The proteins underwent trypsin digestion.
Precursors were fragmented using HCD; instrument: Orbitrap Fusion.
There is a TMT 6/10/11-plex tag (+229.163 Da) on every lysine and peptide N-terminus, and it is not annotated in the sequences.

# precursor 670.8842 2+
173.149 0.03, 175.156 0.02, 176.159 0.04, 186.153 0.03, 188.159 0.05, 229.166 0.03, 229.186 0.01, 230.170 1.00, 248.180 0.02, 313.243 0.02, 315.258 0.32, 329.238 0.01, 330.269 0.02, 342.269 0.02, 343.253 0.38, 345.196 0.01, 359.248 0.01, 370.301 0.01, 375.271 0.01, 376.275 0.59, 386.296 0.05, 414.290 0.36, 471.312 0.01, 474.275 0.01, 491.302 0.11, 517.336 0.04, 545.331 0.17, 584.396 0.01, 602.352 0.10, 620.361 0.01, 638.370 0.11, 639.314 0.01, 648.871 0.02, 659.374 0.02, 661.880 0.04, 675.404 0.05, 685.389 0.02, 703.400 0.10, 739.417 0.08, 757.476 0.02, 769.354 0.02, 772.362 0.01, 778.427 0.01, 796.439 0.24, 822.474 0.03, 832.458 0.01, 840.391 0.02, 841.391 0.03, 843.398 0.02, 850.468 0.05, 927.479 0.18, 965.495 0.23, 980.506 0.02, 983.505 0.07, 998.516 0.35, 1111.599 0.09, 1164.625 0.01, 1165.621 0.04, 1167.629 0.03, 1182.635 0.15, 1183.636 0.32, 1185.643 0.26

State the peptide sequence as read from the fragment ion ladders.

The precursor at m/z 670.8842 with charge 2+ has a neutral mass of 1339.754 Da.

y ladder as read from the C-terminus, with water plus a proton (19.018) as the base:
y1 376.275: +357.257 = K(+229.16)
y2 491.302: +115.027 = D
y3 638.370: +147.068 = F
y4 739.417: +101.047 = T
y5 796.439: +57.022 = G
y6 927.479: +131.040 = M
y7 998.516: +71.037 = A
Last y ion to whole peptide (MH+): 342.25 = L/I with the terminal +229.16

b series | from N-terminus | start H+ (1.007):
b1 343.253: +342.246 = L/I with the terminal +229.16
b2 414.290: +71.037 = A
b3 545.331: +131.041 = M
b4 602.352: +57.021 = G
b5 703.400: +101.048 = T
b6 850.468: +147.068 = F
b7 965.495: +115.027 = D
How far from the last b ion to MH+ minus water? 357.26 = K(+229.16)

Sequence matched: IAMGTFDK (theoretical mass 1339.758 Da). The ladders do not distinguish L from I.

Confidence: very high
Fragment ions: 230.170 is cleaved tag, 376.275 is y1, 343.253 is b1, 414.290 is b2, 998.516 is y7, 315.258 is a1, 796.439 is y5, 965.495 is b7, 927.479 is y6, 545.331 is b3, 638.370 is y3, 491.302 is y2, 703.400 is b5, 602.352 is b4, 739.417 is y4, 386.296 is a2, 675.404 is a5, 850.468 is b6, 517.336 is a3, 661.880 is precursor-H2O^2+, 822.474 is a6, 980.506 is y7-H2O, 685.389 is b5-H2O, 832.458 is b6-H2O, 474.275 is y2-NH3, 359.248 is y1-NH3, 620.361 is y3-H2O, 778.427 is y5-H2O